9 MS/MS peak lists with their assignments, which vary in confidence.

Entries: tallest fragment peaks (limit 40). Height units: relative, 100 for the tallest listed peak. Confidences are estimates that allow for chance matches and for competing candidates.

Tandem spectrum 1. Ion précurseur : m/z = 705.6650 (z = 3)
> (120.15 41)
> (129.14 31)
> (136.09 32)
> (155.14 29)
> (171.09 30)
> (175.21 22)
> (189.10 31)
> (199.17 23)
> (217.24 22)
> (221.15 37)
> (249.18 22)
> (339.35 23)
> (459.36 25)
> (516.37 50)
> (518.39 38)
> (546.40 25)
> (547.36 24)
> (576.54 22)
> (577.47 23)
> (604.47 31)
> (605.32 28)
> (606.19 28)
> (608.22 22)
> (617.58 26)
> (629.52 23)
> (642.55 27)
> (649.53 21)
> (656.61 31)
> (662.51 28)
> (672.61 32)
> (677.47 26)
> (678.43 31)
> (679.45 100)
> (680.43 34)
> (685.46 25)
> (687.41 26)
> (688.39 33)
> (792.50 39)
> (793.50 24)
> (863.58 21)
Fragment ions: no ion series assigned
Proposed peptides: none found

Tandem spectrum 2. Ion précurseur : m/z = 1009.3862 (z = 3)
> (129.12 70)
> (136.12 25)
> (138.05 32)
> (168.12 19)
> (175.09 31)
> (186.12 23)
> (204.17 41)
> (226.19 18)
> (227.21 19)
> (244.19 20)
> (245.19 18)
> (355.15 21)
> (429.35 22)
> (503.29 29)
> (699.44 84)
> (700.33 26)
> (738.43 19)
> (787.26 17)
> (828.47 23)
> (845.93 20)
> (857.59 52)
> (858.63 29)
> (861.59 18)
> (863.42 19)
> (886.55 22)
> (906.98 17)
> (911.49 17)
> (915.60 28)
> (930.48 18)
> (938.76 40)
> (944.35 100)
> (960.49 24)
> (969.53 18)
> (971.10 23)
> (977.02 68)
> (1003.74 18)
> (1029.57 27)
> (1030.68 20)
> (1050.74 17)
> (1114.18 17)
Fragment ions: no ion series assigned
Proposed peptides: not identified

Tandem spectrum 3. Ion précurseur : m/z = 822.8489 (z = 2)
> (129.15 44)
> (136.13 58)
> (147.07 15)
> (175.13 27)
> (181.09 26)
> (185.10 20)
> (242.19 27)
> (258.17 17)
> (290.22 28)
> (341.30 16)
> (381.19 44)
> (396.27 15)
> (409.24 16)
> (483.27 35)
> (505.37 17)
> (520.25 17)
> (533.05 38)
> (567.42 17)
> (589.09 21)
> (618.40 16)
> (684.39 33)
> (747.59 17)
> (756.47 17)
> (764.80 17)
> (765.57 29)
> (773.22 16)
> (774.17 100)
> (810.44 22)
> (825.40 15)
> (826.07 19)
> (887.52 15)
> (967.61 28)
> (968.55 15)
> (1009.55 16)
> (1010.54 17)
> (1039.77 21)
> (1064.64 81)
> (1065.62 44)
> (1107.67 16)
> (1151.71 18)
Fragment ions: no ion series assigned
Proposed peptides: no confident match

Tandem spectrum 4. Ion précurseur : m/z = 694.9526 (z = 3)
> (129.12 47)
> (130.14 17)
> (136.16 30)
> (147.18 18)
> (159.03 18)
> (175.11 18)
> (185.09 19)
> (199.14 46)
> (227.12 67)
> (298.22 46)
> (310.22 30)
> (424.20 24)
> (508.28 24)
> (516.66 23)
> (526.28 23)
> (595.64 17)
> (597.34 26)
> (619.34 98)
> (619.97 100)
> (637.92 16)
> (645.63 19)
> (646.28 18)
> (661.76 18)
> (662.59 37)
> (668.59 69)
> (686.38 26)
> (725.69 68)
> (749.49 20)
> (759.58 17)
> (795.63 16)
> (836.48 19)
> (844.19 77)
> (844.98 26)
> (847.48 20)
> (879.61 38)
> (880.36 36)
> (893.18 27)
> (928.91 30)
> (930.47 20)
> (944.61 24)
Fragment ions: no ion series assigned
Proposed peptides: no peptide assigned

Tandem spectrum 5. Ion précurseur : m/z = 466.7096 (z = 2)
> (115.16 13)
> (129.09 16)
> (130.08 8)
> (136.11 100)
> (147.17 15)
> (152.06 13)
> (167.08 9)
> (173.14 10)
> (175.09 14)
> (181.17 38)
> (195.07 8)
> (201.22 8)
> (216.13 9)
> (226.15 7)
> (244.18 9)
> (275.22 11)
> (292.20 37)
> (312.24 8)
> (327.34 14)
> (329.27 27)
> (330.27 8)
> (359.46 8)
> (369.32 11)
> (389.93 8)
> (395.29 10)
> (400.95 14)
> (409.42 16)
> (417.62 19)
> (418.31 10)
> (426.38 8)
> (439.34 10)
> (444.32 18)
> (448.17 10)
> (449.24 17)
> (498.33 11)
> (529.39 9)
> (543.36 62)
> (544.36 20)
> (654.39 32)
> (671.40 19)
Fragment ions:
m/z 147.17: y1 +K
m/z 292.20: b2 +YQ
m/z 129.09: y1-H2O
m/z 216.13: y2-H3PO4
m/z 329.27: y3-H3PO4
m/z 444.32: y4-H3PO4
m/z 543.36: y5-H3PO4
m/z 312.24: y5-H2O²⁺
m/z 671.40: y6-H3PO4
m/z 275.22: b2-NH3
m/z 544.36: y5-H3PO4 13C
Proposed peptides:
1. YQVDLS[Phospho]K | 99%

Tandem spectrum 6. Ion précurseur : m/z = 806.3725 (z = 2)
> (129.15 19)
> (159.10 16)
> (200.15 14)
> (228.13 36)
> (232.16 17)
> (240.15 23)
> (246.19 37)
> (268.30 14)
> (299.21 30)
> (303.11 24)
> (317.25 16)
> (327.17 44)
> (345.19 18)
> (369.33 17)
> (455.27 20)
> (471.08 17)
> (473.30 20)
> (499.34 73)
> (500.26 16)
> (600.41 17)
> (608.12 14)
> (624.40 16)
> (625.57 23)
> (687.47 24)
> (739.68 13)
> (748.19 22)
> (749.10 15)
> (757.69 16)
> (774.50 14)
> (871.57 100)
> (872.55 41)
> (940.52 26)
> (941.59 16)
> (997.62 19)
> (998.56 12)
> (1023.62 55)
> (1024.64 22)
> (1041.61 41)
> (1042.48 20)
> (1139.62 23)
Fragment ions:
m/z 232.16: y2 +GR
m/z 303.11: y3 +A
m/z 499.34: y5 +PV
m/z 600.41: y6 +T
m/z 687.47: y7 +S
m/z 774.50: y8 +S
m/z 871.57: y9 +P
m/z 1139.62: y11 +TS[Phospho]
m/z 159.10: b2 +TG
m/z 246.19: b3 +S
m/z 345.19: b4 +V
m/z 473.30: b5 +Q
m/z 940.52: y10-H3PO4
m/z 1041.61: y11-H3PO4
m/z 228.13: b3-H2O
m/z 327.17: b4-H2O
m/z 455.27: b5-H2O
m/z 317.25: a4
m/z 757.69: prec-H3PO4²⁺
m/z 500.26: y5 13C
m/z 872.55: y9 13C
m/z 941.59: y10-H3PO4 13C
m/z 1042.48: y11-H3PO4 13C
Proposed peptides:
1. TGSVQTS[Phospho]PSSTPVAGR | 99%

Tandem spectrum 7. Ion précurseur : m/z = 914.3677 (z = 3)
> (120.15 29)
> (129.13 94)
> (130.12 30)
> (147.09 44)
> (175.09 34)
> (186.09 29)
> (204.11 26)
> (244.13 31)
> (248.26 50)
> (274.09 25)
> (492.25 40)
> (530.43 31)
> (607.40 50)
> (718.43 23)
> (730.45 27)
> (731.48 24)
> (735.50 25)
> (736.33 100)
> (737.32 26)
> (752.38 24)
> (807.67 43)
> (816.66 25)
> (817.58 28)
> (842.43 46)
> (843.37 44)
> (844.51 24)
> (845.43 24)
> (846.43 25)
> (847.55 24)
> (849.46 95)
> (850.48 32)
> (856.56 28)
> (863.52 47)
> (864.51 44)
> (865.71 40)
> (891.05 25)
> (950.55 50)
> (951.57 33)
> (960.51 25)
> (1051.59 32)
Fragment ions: no ion series assigned
Proposed peptides: unidentified

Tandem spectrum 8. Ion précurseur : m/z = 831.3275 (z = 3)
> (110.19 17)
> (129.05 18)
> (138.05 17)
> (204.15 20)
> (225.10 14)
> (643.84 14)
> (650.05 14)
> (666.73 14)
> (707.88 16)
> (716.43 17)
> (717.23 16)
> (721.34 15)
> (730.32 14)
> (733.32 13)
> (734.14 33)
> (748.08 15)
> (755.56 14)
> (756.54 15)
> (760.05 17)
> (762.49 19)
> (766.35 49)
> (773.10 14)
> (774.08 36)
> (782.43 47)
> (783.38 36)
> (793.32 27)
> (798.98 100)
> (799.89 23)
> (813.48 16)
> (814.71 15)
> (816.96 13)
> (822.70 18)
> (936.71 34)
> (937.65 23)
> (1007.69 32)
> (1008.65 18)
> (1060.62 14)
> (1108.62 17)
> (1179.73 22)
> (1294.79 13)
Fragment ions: no ion series assigned
Proposed peptides: not identified

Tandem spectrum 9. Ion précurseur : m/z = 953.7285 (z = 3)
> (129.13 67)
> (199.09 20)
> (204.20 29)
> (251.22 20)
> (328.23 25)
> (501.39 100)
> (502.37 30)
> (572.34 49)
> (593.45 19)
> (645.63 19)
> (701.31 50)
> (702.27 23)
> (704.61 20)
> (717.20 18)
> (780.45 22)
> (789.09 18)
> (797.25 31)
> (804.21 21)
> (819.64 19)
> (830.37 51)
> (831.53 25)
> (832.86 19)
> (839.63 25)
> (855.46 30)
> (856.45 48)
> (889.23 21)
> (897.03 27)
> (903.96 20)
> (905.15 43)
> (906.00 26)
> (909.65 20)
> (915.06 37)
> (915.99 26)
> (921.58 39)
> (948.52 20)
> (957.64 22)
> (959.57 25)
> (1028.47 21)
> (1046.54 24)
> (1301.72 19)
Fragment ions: no ion series assigned
Proposed peptides: no reliable match

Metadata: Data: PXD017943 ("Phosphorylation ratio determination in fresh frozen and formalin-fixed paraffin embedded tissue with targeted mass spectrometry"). The sample is from Homo sapiens. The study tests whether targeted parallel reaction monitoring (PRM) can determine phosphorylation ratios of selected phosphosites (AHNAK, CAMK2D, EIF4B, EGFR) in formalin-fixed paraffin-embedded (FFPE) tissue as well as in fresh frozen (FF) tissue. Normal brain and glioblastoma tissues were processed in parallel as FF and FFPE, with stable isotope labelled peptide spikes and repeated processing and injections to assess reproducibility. Tissue sections lysed in Rapigest (FFPE after xylene/ethanol deparaffinisation, 90°C), reduced, alkylated, trypsin digested, spiked with SIL peptides, C18 desalted and Fe-NTA enriched on AssayMAP Bravo; PRM on Orbitrap Fusion Lumos. Data were collected on Orbitrap Fusion Lumos. MS2 resolution: low (0.5 m/z tolerance).